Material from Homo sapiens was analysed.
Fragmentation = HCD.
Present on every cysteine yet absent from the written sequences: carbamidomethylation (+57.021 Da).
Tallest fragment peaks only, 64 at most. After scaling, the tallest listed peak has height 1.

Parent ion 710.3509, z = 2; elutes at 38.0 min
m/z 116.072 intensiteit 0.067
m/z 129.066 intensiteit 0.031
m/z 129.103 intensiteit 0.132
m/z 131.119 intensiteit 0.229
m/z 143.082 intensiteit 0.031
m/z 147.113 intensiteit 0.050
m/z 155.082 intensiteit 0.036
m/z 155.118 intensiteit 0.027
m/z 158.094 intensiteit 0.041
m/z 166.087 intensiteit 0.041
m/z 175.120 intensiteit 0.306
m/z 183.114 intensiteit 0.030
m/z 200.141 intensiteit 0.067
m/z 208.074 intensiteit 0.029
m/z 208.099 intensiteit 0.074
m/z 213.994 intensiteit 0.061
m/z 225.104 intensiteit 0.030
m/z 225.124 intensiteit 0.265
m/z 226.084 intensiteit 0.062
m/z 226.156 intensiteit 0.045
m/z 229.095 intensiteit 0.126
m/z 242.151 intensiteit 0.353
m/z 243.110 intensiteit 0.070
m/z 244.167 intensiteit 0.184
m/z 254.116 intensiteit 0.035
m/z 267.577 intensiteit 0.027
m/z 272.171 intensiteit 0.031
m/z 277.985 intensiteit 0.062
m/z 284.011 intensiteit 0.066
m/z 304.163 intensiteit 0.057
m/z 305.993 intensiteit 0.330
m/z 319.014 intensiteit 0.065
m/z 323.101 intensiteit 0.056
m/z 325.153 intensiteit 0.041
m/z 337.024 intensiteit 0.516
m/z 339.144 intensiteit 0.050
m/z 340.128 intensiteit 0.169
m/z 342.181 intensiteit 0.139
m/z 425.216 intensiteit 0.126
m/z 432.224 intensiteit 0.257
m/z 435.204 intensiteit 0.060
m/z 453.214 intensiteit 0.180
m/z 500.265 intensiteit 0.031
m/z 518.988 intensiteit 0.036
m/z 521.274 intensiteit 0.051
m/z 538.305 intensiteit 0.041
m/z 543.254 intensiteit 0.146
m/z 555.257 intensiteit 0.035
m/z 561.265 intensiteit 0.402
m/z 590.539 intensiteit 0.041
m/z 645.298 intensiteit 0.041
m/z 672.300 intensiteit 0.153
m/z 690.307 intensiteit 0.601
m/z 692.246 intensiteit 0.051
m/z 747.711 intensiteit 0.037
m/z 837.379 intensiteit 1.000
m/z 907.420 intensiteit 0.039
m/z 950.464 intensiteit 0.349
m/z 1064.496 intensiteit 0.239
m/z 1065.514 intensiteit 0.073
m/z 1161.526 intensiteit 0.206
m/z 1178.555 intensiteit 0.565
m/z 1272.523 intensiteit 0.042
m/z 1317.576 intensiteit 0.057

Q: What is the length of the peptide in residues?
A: It contains 11 residues.

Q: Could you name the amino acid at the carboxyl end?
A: Arginine, written R.

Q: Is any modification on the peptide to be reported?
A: No, none to report.

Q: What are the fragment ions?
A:
y6: 837.379
y5: 690.307
y9: 1178.555
y4: 561.265
b2: 242.151
y7: 950.464
y1: 175.120
b2-NH3: 225.124
y3: 432.224
y8: 1064.496
y9-NH3: 1161.526
b4-NH3: 453.214
y5-H2O: 672.300
y4-H2O: 543.254
NNL internal: 342.181
NN internal: 229.095
QN internal: 243.110
y2: 304.163
y1-NH3: 158.094
y10-NH3^2: 645.298

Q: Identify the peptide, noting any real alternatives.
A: IQNNLFEEQER
Match probability: 99%
Next best: -

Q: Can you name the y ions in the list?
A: y1, y2, y3, y4, y5, y6, y7, y8 and y9.

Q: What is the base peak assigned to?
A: m/z 837.379 is identified as y6, representing the last 6 residues (FEEQER), charge 1+.

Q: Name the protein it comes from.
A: TRAF-type zinc finger domain-containing protein 1 (TRAFD1, O14545), residues 210 to 220.